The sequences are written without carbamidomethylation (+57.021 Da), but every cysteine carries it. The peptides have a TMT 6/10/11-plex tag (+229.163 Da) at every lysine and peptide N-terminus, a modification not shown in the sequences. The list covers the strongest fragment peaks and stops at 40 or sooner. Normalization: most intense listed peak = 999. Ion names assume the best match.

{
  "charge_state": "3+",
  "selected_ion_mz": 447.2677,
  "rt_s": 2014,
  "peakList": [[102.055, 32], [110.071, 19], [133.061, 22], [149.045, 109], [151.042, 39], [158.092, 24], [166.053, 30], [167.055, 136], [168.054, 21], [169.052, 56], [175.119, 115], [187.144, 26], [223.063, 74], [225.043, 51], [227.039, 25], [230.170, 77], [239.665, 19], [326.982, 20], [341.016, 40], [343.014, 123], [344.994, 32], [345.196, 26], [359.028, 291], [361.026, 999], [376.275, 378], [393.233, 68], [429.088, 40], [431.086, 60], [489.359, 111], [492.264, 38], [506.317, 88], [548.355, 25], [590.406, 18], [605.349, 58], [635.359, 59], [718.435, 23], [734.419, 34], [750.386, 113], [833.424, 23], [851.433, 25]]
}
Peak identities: 102.055 is Imm-E; 230.170 is cleaved tag; 376.275 is y1; 393.233 is b1; 489.359 is y2; 506.317 is b2; 590.406 is y3; 635.359 is b3; 750.386 is b4; 833.424 is b5-H2O; 851.433 is b5
Plausible peptides:
#1 YIEDTLK (0.99)
Mods: only the fixed ones
Backbone bonds with an ion: 6 of 6
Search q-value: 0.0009
Observed mass: 1338.781 Da

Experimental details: Derived from Oceanidesulfovibrio marinus. Sample conditions: run type: fraction series; strain: CS1; material: cells. Enzyme used for proteolysis: trypsin. Instrument used: Q Exactive Plus. Fragmentation used: HCD.